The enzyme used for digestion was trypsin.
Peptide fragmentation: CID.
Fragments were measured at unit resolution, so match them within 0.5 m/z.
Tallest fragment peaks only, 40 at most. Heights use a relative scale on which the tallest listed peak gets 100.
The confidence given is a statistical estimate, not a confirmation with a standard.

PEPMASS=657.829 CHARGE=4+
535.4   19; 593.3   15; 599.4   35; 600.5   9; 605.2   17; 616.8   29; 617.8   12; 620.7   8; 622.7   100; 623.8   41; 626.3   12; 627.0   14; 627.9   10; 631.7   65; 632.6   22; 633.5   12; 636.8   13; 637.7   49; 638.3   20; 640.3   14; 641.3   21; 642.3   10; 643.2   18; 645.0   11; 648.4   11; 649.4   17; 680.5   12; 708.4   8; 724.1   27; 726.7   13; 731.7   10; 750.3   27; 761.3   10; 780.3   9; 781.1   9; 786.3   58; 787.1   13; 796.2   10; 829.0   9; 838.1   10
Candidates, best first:
* (+57.02)-SQYAHYFDLSLVNNSVDETLKK (20%)
* SQYAH(+57.02)YFDLSLVNNSVDETLKK (10%)
Positional isomers that this scan does not fully resolve.
Assigned peaks for the leading candidate:
- y12++, 680.5
- y13++ +S, 724.1
- y15++ +DL, 838.1
- y20+++, 786.3
- b8++, 535.4